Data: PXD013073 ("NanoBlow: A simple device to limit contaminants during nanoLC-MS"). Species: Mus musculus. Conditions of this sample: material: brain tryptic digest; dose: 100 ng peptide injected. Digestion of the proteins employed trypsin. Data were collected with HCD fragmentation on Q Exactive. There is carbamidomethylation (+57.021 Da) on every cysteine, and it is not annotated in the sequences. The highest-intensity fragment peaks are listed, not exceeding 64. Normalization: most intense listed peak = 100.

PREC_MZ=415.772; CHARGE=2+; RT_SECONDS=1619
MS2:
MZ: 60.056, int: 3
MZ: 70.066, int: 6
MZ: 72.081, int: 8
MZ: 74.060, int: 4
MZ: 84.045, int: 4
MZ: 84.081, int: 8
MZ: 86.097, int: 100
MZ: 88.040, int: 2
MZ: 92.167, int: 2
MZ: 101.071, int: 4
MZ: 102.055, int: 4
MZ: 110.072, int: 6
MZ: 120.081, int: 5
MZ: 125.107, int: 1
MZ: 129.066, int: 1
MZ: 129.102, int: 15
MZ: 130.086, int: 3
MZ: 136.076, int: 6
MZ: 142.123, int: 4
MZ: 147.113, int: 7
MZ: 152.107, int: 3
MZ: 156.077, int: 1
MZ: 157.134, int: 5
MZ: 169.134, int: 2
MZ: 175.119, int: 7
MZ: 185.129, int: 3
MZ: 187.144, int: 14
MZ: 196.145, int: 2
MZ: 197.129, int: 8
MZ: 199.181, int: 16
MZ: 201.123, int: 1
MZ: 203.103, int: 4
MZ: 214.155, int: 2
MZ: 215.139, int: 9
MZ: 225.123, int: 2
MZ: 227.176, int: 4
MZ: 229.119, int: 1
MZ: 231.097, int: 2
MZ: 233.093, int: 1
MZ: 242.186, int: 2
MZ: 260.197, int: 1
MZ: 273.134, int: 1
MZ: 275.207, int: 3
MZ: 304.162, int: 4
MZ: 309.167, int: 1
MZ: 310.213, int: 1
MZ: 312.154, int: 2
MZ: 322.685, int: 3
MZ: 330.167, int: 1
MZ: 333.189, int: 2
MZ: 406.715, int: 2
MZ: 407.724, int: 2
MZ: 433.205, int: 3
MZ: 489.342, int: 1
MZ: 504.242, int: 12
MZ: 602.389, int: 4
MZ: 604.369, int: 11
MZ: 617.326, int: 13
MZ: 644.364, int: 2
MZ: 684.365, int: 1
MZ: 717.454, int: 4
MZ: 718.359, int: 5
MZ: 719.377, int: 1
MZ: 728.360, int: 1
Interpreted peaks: y1 147.113, y2 260.197, y5 604.369, y6 717.454, b2 227.176, y1-H2O 129.102, y1-NH3 130.086, y2-H2O 242.186, b3-H2O 310.213, a2 199.181, int. LT-CO 187.144, int. LT-H2O 197.129, int. LT 215.139, int. LTD-H2O 312.154, int. LTD 330.167, T immonium 74.060, K-NH3 immonium 84.081, L/I immonium 86.097, D immonium 88.040
Proposed peptide: ILTDKLK - 35%; alternatively LLDTLKK - 25%
More than one peptide fits the precursor and some of the fragments.